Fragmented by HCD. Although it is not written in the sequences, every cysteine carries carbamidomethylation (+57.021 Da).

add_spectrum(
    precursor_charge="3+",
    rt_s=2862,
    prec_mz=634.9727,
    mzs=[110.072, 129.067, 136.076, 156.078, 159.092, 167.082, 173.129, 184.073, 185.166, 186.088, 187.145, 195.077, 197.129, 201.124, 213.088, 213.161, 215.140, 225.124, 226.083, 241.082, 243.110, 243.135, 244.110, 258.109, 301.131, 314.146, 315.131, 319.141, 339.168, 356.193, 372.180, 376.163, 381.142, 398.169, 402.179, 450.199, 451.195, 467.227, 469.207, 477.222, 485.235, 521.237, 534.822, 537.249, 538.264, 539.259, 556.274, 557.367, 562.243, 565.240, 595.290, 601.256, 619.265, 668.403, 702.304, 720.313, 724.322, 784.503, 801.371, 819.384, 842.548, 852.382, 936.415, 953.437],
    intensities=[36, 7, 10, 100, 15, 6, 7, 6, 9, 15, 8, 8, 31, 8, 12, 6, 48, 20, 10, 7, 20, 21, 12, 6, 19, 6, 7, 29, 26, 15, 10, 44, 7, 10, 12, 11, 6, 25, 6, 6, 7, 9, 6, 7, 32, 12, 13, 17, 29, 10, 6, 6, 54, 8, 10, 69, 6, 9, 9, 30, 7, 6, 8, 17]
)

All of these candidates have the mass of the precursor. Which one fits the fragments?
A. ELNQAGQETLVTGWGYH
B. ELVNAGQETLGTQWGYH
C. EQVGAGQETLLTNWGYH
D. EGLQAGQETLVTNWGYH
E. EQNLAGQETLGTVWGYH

A; ELNQAGQETLVTGWGYH. Looking at matched b and y ions, we get 10 for A, 6 for B, 6 for C, 5 for D and 8 for E.

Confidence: 99%
Labelled peaks: {"156.078": "y(1)", "720.313": "y(6)", "619.265": "y(5)", "215.140": "a(2)", "376.163": "y(3)", "110.072": "imm(H)", "538.264": "b(5)-H2O", "819.384": "y(7)", "562.243": "y(4)", "319.141": "y(2)", "339.168": "b(3)-H2O", "467.227": "b(4)-H2O", "243.135": "b(2)", "243.110": "int(NQ)", "225.124": "b(2)-H2O", "301.131": "y(2)-H2O", "953.437": "b(9)-H2O", "356.193": "int(LNQ)", "159.092": "imm(W)", "186.088": "int(GQ)", "556.274": "b(5)", "402.179": "int(TGWG)", "244.110": "int(GW)", "136.076": "imm(Y)", "702.304": "y(6)-H2O", "185.166": "int(LV-CO)", "801.371": "y(7)-H2O", "201.124": "int(VT)", "315.131": "int(GQE)", "485.235": "b(4)", "173.129": "int(VT-CO)", "129.067": "int(AG)", "213.161": "int(LV)", "595.290": "b(6)-H2O", "258.109": "int(QE)", "314.146": "int(NQA)", "852.382": "b(8)-H2O", "724.322": "b(7)-NH3"}